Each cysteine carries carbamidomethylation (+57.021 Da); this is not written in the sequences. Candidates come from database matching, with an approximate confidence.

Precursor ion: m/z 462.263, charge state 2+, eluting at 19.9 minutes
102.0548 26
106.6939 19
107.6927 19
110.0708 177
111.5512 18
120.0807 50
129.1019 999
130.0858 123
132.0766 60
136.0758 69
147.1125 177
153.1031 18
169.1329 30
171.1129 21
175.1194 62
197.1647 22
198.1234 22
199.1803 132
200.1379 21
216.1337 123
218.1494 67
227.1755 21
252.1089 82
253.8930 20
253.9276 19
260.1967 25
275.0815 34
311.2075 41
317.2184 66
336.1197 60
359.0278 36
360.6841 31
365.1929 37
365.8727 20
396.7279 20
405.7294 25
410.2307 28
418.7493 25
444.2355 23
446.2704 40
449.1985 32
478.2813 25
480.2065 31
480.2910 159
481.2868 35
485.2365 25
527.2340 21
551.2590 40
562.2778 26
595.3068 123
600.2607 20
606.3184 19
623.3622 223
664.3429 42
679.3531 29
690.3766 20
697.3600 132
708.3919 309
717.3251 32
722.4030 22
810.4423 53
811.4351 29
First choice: SKIDYGLK
Match probability: 0.99
Modifications: none | Elemental formula: C42H70N10O13 | Theoretical neutral mass: 922.5124 Da | Cleavages seen: 6 of 7 | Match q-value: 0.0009 | Order not fixed by the main ion series: D4-Y5
Assignments:
129.1019  y1-H2O
130.0858  y1-NH3
136.0758  immonium Y
147.1125  y1
198.1234  b2-H2O
216.1337  b2
260.1967  y2
311.2075  b3-H2O
317.2184  y3
336.1197  int(DYG)
410.2307  y7-NH3++
418.7493  y7++
595.3068  y5
690.3766  y6-H2O
708.3919  y6

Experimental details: Sample details: organism: Plasmodium falciparum. Cleaved with trypsin. Dissociation method: HCD.